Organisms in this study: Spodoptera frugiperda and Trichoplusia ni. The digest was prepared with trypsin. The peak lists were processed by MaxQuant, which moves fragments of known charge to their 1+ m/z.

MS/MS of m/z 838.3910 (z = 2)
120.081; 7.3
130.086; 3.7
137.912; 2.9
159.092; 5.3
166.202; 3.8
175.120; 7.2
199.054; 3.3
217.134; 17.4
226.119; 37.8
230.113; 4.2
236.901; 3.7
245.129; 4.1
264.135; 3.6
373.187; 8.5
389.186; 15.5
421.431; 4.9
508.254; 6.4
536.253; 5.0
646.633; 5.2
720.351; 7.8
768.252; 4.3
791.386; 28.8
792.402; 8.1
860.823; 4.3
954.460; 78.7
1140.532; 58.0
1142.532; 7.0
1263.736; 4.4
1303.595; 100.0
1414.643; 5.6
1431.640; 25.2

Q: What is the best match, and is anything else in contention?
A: FPQYWYASEESLR (99%)

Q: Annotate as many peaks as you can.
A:
1303.595,y10
954.460,y8
1140.532,y9
226.119,int PQ
791.386,y7
1431.640,y11
217.134,a2
373.187,b3
720.351,y6
120.081,imm F
175.120,y1
508.254,a4
1414.643,y11-NH3
159.092,imm W
536.253,b4
245.129,b2

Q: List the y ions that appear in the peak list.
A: y1, y6, y7, y8, y9, y10 and y11.